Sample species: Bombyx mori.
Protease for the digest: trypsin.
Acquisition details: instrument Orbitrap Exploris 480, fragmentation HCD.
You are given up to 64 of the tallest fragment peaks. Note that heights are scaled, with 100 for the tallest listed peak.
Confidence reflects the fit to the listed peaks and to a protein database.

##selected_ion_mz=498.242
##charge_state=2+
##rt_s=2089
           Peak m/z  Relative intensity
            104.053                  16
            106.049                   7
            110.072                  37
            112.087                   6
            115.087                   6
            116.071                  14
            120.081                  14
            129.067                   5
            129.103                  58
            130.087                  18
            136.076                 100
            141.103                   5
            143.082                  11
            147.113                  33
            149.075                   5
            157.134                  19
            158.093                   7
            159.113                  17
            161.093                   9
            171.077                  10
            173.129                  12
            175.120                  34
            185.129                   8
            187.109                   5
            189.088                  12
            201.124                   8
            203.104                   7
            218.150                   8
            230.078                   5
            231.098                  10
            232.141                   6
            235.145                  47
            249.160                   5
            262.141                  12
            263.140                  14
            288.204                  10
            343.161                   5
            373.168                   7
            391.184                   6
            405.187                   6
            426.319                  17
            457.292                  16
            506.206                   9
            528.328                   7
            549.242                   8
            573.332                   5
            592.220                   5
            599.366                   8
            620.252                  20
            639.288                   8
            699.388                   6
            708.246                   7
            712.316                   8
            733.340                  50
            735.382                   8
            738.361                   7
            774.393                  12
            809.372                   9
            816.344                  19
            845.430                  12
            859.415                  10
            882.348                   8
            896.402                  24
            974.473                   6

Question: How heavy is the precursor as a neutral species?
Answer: Neutral mass: 994.469 Da; formula: (m/z − 1.00728) × 2.

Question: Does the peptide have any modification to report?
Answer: No reportable modification.

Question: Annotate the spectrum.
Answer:
- 129.103: y1-H2O
- 130.087: y1-NH3
- 136.076: Y immonium
- 147.113: y1
- 235.145: a2
- 262.141: y2
- 263.140: b2
- 343.161: int(LND)
- 391.184: y3
- 506.206: y4
- 620.252: y5
- 733.340: y6
- 896.402: y7

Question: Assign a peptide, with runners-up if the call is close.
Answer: VYLNDEDK
Confidence in the match: strong
Runners-up: none close

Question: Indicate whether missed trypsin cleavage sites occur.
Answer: No missed sites.

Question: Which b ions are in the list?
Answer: b2.